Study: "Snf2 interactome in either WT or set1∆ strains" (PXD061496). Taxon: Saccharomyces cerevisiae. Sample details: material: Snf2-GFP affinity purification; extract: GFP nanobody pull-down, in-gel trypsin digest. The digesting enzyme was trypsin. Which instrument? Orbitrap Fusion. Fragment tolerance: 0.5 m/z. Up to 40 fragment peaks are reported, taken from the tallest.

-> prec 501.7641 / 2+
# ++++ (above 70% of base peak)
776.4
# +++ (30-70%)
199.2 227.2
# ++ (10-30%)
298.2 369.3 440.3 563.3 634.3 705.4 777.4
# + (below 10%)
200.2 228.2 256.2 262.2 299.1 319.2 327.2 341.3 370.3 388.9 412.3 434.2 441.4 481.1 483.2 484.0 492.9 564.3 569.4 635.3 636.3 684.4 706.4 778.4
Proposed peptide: LIAAAEDGSR (confident)
Matched intensity: 93%
Cleavages seen: 7 of 9
Protein match: Transcription regulatory protein SNF6 (SNF6, P18888)
Position in protein: 172-181
Taxon: Saccharomyces cerevisiae
Precursor neutral mass: 1001.514 Da
Peaks accounted for: 199.2 [a2]; 227.2 [b2]; 262.2 [y2]; 298.2 [b3]; 319.2 [y3]; 341.3 [a4]; 369.3 [b4]; 370.3 [b4 isotope]; 388.9 [y8++]; 412.3 [a5]; 434.2 [y4]; 440.3 [b5]; 441.4 [b5 isotope]; 492.9 [parent-H2O++]; 563.3 [y5]; 564.3 [y5 isotope]; 569.4 [b6]; 634.3 [y6]; 635.3 [y6 isotope]; 684.4 [b7]; 705.4 [y7]; 706.4 [y7 isotope]; 776.4 [y8]; 777.4 [y8 isotope]